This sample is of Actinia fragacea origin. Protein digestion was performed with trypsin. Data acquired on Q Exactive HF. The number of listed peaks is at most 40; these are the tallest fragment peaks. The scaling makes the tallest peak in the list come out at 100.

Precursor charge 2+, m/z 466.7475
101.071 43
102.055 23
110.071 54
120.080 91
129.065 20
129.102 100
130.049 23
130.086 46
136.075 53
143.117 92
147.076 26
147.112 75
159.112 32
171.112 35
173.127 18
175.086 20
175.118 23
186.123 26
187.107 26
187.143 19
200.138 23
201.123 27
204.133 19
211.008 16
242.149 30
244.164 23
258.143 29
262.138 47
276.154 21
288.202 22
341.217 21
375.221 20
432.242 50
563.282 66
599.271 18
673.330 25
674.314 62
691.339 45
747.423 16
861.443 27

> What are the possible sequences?
AGIQMGIDK
Assignment confidence: high

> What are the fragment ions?
101.071 -> a2; 129.065 -> b2; 129.102 -> y1-H2O; 130.086 -> y1-NH3; 147.112 -> y1; 242.149 -> b3; 262.138 -> y2; 375.221 -> y3; 432.242 -> y4; 563.282 -> y5; 673.330 -> y6-H2O; 674.314 -> y6-NH3; 691.339 -> y6; 861.443 -> y8

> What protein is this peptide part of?
Uncharacterized protein LOC116302857 (LOC116302857, A0A6P8IM76, Actinia tenebrosa), residues 88 to 96.

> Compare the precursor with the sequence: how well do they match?
m/z (calc) = 466.7471; error = +0.8 ppm.

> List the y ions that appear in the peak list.
y1, y2, y3, y4, y5, y6 and y8.